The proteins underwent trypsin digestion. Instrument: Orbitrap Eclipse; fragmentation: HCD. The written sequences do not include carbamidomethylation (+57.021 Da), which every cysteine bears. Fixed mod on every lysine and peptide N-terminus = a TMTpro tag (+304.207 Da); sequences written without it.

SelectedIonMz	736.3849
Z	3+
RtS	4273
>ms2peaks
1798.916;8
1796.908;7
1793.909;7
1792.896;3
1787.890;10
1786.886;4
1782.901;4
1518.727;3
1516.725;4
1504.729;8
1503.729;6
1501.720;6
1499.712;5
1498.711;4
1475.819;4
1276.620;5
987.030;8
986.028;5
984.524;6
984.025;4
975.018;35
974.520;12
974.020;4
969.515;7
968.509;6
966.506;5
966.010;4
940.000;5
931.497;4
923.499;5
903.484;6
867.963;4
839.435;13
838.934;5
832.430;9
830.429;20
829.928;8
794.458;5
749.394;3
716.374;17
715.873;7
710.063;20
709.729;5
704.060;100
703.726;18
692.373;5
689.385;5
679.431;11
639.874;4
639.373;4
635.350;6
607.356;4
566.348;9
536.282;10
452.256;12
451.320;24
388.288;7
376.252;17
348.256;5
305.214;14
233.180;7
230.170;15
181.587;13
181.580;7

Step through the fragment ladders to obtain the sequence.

From precursor m/z 736.3849 and charge 3+, the neutral mass comes to 2206.133 Da.

The y series goes from the C-terminus, and its starting value is water plus a proton (19.018):
y1 451.320: +432.302 = K(+304.21)
y2 566.348: +115.028 = D
y3 679.431: +113.083 = L/I
y4 794.458: +115.027 = D
y5 923.499: +129.041 = E
Interval from the last y ion to the full peptide (MH+): 1283.64 = an unassigned stretch

b series, N-terminal end first, starting from the mass of a proton (1.007):
b1 376.252: +375.245 = A with the terminal +304.21
b2 536.282: +160.030 = C(+57.02)
b3 635.350: +99.068 = V
b4 692.373: +57.023 = G
b5 749.394: +57.021 = G

b 749.394 plus y 923.499 differs from the neutral mass plus two protons by 535.25 = an unassigned stretch

These steps get as far as ACVGG<gap 535.25>EDLDK, leaving the gaps open. Each L may be isoleucine.

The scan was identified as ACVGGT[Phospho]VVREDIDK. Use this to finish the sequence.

535.25 Da is T[Phospho]VVR, whose residues add up to 535.252.
Total: 2206.131 Da calculated, 2206.133 Da from the precursor.

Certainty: high, 99%
Annotated peaks:
| m/z | ion |
|---|---|
| 451.320 | y1 |
| 566.348 | y2 |
| 679.431 | y3 |
| 794.458 | y4 |
| 923.499 | y5 |
| 639.373 | y8^2 |
| 376.252 | b1 |
| 536.282 | b2 |
| 635.350 | b3 |
| 692.373 | b4 |
| 749.394 | b5 |
| 832.430 | b6-H3PO4 |
| 931.497 | b7-H3PO4 |
| 715.873 | b11-H3PO4^2 |
| 829.928 | b13-H3PO4^2 |
| 348.256 | a1 |
| 607.356 | a3 |
| 703.726 | precursor-H3PO4^3 |
| 305.214 | tag ion |
| 639.874 | y8^2 isotope |